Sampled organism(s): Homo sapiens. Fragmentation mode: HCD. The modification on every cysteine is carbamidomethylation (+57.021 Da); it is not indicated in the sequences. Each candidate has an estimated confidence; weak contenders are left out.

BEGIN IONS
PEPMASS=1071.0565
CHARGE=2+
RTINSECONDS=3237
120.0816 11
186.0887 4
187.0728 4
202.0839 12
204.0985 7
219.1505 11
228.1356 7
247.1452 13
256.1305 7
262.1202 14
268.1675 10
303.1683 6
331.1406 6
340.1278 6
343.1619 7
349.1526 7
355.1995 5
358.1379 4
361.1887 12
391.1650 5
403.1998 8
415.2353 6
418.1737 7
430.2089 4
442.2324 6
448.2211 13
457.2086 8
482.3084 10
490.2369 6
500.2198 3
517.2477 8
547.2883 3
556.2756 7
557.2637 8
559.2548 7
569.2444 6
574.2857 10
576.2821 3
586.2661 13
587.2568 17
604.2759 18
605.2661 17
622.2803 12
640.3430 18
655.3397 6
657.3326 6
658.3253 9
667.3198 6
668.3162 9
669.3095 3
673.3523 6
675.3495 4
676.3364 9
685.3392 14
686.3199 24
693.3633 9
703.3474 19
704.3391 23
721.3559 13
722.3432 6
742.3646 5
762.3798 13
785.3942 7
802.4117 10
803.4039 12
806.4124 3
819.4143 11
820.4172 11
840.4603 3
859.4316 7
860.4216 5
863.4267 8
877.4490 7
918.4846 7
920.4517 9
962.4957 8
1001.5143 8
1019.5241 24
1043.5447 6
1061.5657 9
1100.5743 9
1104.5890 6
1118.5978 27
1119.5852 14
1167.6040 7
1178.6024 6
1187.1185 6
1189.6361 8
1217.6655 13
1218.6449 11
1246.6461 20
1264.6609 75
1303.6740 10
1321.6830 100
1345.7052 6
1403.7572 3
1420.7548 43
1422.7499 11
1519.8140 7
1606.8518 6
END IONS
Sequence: VFNSSSVVGPPETSLHTVVQG
Confidence: near certain
Competing matches: none in contention
PTMs: none
Molecular formula: C94H149N25O32
Calculated mass: 2140.0800 Da
Precursor mass error: +8.6 ppm
Matched intensity: 52%
Bond coverage: 13 of 20
Protein's organism: Homo sapiens
Ion assignments: 120.08 = Imm-F, 186.09 = y2-H2O, 187.07 = y2-NH3, 202.08 = NS internal, 204.10 = y2, 219.15 = a2, 228.14 = VQ internal, 247.15 = b2, 262.12 = FN internal, 303.17 = y3, 331.14 = FNS-H2O internal, 349.15 = FNS internal, 361.19 = b3, 430.21 = b4-H2O, 448.22 = b4, 517.25 = b5-H2O, 604.28 = b6-H2O, 605.27 = b6-NH3, 622.28 = b6, 640.34 = y6, 693.36 = a7, 703.35 = b7-H2O, 721.36 = b7, 802.41 = b8-H2O, 803.40 = b8-NH3, 820.42 = b8, 840.46 = y8, 859.43 = b9-H2O, 860.42 = b9-NH3, 877.45 = b9, 1167.60 = y11, 1246.65 = y12-H2O, 1264.66 = y12, 1303.67 = y13-H2O, 1321.68 = y13, 1420.75 = y14, 1519.81 = y15, 1606.85 = y16